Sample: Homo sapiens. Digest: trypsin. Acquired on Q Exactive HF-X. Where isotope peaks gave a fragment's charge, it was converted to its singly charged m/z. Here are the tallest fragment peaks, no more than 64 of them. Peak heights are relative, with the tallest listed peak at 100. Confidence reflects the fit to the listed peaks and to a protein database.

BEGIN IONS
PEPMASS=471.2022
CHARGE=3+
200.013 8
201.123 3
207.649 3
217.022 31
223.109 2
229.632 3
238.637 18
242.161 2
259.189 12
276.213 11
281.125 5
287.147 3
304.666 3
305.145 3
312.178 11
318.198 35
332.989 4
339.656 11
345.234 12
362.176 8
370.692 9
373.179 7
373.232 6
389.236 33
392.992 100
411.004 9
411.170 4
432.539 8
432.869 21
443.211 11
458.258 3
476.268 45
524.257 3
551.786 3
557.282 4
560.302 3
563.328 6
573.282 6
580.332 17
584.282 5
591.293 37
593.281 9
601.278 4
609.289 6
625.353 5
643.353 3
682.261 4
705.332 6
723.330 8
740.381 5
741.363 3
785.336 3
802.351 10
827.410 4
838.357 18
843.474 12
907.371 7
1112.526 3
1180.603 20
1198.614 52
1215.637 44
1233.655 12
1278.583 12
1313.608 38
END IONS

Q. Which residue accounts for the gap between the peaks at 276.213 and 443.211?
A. The peaks are 166.998 apart, matching serine (S) with phosphorylation with residue mass 166.998.

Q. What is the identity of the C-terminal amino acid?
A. R = arginine.

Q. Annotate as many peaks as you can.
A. 229.632 y4-H2O 2+; 238.637 y4 2+; 259.189 b2-NH3; 276.213 b2; 287.147 y5-H2O 2+; 305.145 b5-H3PO4 2+; 318.198 y2; 345.234 b3-H3PO4; 389.236 y3; 443.211 b3; 458.258 y4-H2O; 476.268 y4; 573.282 y5-H2O; 591.293 y5; 609.289 b5-H3PO4; 705.332 y6; 723.330 b6-H3PO4; 838.357 b7-H3PO4

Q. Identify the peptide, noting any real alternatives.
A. LR(+6.02)S(+79.97)PS(+79.97)NDSAHR(+6.02) (prob. 0.99)